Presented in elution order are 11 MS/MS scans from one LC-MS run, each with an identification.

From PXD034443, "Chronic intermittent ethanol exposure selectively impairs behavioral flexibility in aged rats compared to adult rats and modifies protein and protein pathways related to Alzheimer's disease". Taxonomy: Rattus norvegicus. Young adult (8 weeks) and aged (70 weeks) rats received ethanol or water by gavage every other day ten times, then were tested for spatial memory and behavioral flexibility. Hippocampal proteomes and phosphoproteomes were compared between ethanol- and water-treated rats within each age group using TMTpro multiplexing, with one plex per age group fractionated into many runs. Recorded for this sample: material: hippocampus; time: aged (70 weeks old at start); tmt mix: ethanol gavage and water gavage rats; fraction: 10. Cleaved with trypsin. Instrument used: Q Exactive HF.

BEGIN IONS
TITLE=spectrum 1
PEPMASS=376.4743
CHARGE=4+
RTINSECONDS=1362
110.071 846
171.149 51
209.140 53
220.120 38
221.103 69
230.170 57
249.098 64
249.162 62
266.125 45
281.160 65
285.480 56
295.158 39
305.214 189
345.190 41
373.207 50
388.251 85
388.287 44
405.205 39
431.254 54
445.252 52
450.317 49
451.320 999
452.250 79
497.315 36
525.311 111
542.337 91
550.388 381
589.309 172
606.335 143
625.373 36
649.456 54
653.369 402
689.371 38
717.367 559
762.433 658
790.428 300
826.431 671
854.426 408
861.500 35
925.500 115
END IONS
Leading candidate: (+304.21)-M(+15.99)HQHVVK(+304.21)
Confidence: 0.99
Peak annotations:
imm. H 110.071
int(HQ) 266.125
b4³⁺ 285.480
b2²⁺ 295.158
whole tag 305.214
y1 451.320
b1 452.250
b2-CH4SO 525.311
y2 550.388
b2 589.309
y3 649.456
b3-CH4SO 653.369
a3 689.371
b3 717.367
b4-CH4SO 790.428
a4 826.431
b4 854.426

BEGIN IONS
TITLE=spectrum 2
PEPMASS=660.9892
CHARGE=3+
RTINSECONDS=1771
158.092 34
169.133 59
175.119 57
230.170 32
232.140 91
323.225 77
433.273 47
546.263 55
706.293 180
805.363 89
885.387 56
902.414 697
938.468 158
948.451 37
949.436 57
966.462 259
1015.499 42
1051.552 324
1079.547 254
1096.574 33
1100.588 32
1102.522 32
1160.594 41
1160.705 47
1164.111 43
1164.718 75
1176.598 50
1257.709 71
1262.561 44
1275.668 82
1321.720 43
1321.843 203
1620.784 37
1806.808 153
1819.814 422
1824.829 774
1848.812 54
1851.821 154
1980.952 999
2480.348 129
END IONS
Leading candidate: (+304.21)-REEC(+57.02)SIPVC(+57.02)GQEGR
Confidence: 0.99
Peak annotations:
y1-NH3 158.092
y1 175.119
y2 232.140
y5 546.263
y6 706.293
y7 805.363
y8-NH3 885.387
y8 902.414
a5 938.468
b5-H2O 948.451
b5-NH3 949.436
b5 966.462
y9 1015.499
a6 1051.552
b6 1079.547
y10 1102.522
b7 1176.598
y11 1262.561
b8 1275.668
b11 1620.784
precursor 1980.952

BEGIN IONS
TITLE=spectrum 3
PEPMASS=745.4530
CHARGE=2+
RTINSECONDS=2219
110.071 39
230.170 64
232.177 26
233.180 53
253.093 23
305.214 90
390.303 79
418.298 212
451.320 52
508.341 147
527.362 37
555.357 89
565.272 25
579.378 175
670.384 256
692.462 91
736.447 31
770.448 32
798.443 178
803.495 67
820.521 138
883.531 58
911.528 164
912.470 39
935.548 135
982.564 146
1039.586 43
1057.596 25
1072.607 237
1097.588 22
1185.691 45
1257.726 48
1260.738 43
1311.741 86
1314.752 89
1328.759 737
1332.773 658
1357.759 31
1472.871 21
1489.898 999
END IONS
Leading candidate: (+304.21)-LHDQLAGK(+304.21)
Confidence: 0.99
Peak annotations:
imm. H 110.071
int(HD) 253.093
whole tag 305.214
a1 390.303
b1 418.298
y1 451.320
y2 508.341
a2 527.362
b2 555.357
y3 579.378
b3 670.384
y4 692.462
precursor-H2O²⁺ 736.447
a4 770.448
b4 798.443
y5-NH3 803.495
y5 820.521
a5 883.531
b5 911.528
y6 935.548
b6 982.564
b7 1039.586
y7 1072.607
precursor 1489.898

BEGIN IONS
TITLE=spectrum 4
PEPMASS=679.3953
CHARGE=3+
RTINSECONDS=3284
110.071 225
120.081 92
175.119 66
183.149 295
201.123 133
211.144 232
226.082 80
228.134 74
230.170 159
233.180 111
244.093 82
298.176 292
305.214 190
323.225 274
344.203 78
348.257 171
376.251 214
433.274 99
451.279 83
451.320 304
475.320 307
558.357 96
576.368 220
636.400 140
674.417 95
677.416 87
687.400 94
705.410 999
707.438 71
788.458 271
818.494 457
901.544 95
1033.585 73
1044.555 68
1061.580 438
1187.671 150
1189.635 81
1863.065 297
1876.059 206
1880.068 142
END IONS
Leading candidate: (+304.21)-QLQNISQAAAAGGAK(+304.21)
Confidence: 0.99
Peak annotations:
whole tag 305.214
b1 433.274
y1 451.320
y4 636.400
b3 674.417
y5 707.438
b4 788.458
b5 901.544
b8 1187.671

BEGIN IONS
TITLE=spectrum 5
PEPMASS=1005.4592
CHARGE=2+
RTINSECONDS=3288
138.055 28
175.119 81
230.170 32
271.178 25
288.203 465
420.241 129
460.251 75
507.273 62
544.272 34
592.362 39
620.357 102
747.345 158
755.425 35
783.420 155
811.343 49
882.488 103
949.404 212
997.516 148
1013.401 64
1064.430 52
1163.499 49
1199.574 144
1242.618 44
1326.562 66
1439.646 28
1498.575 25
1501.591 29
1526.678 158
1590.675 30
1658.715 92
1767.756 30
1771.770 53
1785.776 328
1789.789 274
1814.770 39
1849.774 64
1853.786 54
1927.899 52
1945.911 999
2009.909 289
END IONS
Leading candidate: (+304.21)-DSLYVDSDC(+57.02)TM(+15.99)DIR
Confidence: 0.99
Peak annotations:
y1 175.119
y2-NH3 271.178
y2 288.203
b1 420.241
b2 507.273
a3 592.362
b3 620.357
y6-CH4SO 747.345
a4 755.425
b4 783.420
y6 811.343
b5 882.488
y8-CH4SO 949.404
b6 997.516
y8 1013.401
y9-CH4SO 1064.430
y10-CH4SO 1163.499
b8 1199.574
y11-CH4SO 1326.562
y12-CH4SO 1439.646
y13-CH4SO 1526.678
y13 1590.675
b12-CH4SO 1658.715
precursor 2009.909

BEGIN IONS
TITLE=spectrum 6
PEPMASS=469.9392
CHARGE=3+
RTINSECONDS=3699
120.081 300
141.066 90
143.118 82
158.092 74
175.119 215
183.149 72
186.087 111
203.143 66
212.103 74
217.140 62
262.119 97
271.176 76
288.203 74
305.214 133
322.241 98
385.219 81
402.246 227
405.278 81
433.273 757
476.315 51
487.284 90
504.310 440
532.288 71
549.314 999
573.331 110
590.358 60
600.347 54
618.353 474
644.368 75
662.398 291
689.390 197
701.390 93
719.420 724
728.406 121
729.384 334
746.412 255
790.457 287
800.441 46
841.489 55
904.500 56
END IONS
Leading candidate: (+304.21)-QANAGLFNLR
Confidence: 0.99
Peak annotations:
imm. F 120.081
y1-NH3 158.092
y1 175.119
int(AN) 186.087
int(FN) 262.119
y2-NH3 271.176
y2 288.203
whole tag 305.214
y3-NH3 385.219
y3 402.246
a1 405.278
b1 433.273
a2 476.315
b2-NH3 487.284
b2 504.310
y4-NH3 532.288
y4 549.314
a3 590.358
b3-H2O 600.347
b3 618.353
y5 662.398
b4 689.390
y6 719.420
b5-H2O 728.406
b5-NH3 729.384
b5 746.412
y7 790.457
b6-H2O 841.489
y8 904.500

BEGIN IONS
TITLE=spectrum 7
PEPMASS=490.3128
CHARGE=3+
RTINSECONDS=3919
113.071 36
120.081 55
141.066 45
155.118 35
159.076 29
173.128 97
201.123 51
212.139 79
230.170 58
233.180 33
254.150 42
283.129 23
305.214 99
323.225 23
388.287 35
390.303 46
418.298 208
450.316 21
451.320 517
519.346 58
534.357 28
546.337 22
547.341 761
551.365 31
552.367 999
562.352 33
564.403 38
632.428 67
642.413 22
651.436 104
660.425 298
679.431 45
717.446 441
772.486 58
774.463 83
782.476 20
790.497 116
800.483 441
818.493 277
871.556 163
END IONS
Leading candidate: (+304.21)-LELGTVTK(+304.21)
Confidence: 0.99
Peak annotations:
int(GT-H2O) 141.066
int(GT) 159.076
int(TV-CO) 173.128
int(TV) 201.123
whole tag 305.214
a1 390.303
b1 418.298
y1 451.320
a2 519.346
y2-H2O 534.357
b2 547.341
y2 552.367
a3 632.428
b3-H2O 642.413
y3 651.436
b3 660.425
b4 717.446
a5 790.497
b5-H2O 800.483
b5 818.493

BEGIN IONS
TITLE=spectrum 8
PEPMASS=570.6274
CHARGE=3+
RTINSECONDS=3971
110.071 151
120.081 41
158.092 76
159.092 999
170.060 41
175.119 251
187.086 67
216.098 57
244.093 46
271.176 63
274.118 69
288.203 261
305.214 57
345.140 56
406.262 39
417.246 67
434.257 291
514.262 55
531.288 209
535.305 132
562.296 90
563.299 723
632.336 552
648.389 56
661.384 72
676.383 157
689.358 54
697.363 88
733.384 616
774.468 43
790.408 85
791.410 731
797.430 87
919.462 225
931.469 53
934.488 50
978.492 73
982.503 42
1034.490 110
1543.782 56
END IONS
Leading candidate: (+304.21)-EEIDWTTNELR
Confidence: 0.99
Peak annotations:
y1-NH3 158.092
imm. W 159.092
y1 175.119
int(TN) 216.098
int(NE) 244.093
y2-NH3 271.176
y2 288.203
whole tag 305.214
int(TNE) 345.140
a1 406.262
y3 417.246
b1 434.257
y4-NH3 514.262
y4 531.288
a2 535.305
b2 563.299
y5 632.336
a3 648.389
b3 676.383
y6 733.384
b4 791.410
y7 919.462
y8 1034.490

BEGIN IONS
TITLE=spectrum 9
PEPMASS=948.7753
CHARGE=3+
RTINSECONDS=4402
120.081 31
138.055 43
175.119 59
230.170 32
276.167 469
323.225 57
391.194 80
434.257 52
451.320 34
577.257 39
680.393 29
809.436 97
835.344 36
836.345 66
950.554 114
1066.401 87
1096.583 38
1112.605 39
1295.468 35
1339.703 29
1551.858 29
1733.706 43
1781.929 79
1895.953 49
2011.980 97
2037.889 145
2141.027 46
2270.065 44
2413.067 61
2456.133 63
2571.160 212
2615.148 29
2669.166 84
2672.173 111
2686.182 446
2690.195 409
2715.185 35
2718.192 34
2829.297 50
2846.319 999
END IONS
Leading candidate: (+304.21)-EVFEFRPELVNDDDEEADDTR
Confidence: 0.90
Peak annotations:
imm. F 120.081
y1 175.119
y2 276.167
y3 391.194
b1 434.257
y5 577.257
b3 680.393
b4 809.436
y7 835.344
b6 1112.605

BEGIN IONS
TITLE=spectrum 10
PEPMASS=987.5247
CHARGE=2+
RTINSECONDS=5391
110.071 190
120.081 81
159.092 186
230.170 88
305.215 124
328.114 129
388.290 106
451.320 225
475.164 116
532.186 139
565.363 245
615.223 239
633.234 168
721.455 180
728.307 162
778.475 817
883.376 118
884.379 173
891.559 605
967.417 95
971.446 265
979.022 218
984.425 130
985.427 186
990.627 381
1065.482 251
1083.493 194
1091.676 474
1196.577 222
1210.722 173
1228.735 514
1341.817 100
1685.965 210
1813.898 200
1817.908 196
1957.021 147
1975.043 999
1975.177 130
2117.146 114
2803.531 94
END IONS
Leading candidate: (+42.01)-MDWGTLHTVIGGVNK(+304.21)
Confidence: 0.99
Peak annotations:
imm. H 110.071
imm. W 159.092
whole tag 305.215
y1 451.320
b3 475.164
b4 532.186
y2 565.363
b5-H2O 615.223
b5 633.234
y4 721.455
b6-H2O 728.307
y5 778.475
b7 883.376
y6 891.559
b8 984.425
y7 990.627
b9-H2O 1065.482
b9 1083.493
y8 1091.676
b10 1196.577
y9-H2O 1210.722
y9 1228.735
y10 1341.817
y13 1685.965

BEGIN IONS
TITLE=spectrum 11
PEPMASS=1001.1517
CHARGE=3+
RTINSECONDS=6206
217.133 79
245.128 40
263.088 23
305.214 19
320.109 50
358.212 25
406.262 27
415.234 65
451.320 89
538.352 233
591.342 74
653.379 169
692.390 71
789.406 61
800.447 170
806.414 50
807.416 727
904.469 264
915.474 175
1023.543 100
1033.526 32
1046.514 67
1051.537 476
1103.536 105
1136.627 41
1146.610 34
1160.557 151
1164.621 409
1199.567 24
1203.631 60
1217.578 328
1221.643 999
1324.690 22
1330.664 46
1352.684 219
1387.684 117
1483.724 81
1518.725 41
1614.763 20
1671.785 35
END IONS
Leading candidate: (+304.21)-TGQTDPFLGMMMGLGGGMDFDSK(+304.21)
Confidence: 0.99
Peak annotations:
int(PF-CO) 217.133
int(PF) 245.128
int(MM) 263.088
whole tag 305.214
int(GMM) 320.109
int(PFL) 358.212
b1 406.262
int(PFLG) 415.234
y1 451.320
y2 538.352
b3 591.342
y3 653.379
b4 692.390
b5-H2O 789.406
y4 800.447
b5 807.416
b6 904.469
y5 915.474
a7 1023.543
b7-H2O 1033.526
y6 1046.514
b7 1051.537
y7 1103.536
a8 1136.627
b8-H2O 1146.610
y8 1160.557
b8 1164.621
y9-H2O 1199.567
b9-H2O 1203.631
y9 1217.578
b9 1221.643
a10 1324.690
y10 1330.664
b10 1352.684
y11 1387.684
b11 1483.724
y12 1518.725
b12 1614.763
b13 1671.785